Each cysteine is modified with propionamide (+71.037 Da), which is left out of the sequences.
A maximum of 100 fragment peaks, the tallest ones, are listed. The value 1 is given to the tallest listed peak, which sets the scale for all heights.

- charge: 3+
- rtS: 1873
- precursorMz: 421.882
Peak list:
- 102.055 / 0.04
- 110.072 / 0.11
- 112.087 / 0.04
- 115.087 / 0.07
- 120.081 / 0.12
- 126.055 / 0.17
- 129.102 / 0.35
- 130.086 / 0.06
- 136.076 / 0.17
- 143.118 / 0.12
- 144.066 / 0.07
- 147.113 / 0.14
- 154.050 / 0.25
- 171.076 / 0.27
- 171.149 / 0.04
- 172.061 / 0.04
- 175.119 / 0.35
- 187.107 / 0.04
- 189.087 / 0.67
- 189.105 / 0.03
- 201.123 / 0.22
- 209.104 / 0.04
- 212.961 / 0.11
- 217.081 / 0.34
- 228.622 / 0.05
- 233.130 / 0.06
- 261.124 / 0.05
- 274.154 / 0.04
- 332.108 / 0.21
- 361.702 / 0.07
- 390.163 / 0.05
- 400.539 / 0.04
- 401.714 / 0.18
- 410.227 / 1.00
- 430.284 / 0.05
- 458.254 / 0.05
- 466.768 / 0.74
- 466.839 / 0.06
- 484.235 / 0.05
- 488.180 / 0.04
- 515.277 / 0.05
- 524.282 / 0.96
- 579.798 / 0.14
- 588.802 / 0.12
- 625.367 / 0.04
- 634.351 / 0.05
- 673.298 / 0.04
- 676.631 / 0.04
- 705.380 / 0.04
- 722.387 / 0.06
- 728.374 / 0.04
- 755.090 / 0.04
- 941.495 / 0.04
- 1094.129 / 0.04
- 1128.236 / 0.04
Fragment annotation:
y1 +R	175.12
y3 +VR	430.28
y5 +YE	722.39
y5^2+	361.70
y6^2+ +P	410.23
y7^2+ +L	466.77
y8^2+ +D	524.28
y9^2+ +E	588.80
b2 +SE	217.08
b3 +D	332.11
y6-NH3^2+	401.71
y7-NH3^2+	458.25
y8-H2O^2+	515.28
y9-H2O^2+	579.80
a2	189.09
internal PY-CO	233.13
internal PY	261.12
internal PYE	390.16
imm(E)	102.06
imm(R-NH3)	112.09
imm(Y)	136.08
Interpretation: SEDLPYEVRR (very strong)
PTMs: none | Bonds covered: 7 of 9 | Order not fixed by the main ion series: Y6-E7, V8-R9

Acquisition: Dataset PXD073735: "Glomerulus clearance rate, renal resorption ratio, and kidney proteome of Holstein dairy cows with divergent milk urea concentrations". Source species: Bos taurus. Conditions of this sample: strain: German Holstein; material: kidney cortex and medulla; medium: total mixed ration, 15% crude protein. The digestion used trypsin. Data acquired on Q Exactive HF.